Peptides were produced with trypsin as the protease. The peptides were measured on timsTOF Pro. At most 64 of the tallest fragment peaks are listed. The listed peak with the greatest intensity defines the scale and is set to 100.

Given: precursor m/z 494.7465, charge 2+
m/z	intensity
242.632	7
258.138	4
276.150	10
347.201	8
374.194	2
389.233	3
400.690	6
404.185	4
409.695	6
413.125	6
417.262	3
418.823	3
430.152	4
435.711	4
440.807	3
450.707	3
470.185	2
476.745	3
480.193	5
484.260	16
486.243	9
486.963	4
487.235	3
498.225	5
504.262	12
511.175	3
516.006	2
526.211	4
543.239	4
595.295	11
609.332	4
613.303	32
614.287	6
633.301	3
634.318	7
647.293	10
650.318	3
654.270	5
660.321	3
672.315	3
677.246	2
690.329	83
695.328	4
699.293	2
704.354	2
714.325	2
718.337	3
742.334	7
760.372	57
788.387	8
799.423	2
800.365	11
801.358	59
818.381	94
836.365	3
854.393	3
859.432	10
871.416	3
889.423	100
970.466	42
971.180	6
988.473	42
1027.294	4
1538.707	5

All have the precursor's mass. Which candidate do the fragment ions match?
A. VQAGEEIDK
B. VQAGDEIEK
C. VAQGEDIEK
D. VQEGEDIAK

Select C (VAQGEDIEK).

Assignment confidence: confident
Ions assigned: 258.138 -> y2-H2O | 276.150 -> y2 | 389.233 -> y3 | 400.690 -> y7-H2O²⁺ | 409.695 -> y7²⁺ | 430.152 -> int(QGED) | 486.243 -> precursor-NH3²⁺ | 487.235 -> y4-NH3 | 504.262 -> y4 | 633.301 -> y5 | 672.315 -> y6-H2O | 690.329 -> y6 | 695.328 -> b7-H2O | 800.365 -> y7-H2O | 801.358 -> y7-NH3 | 818.381 -> y7 | 871.416 -> y8-H2O | 889.423 -> y8
Further peaks fit a co-eluting peptide: EVFEHATR (2+), giving 347.201 -> y3 | 484.260 -> y4 | 613.303 -> y5 | 760.372 -> y6 | 859.432 -> y7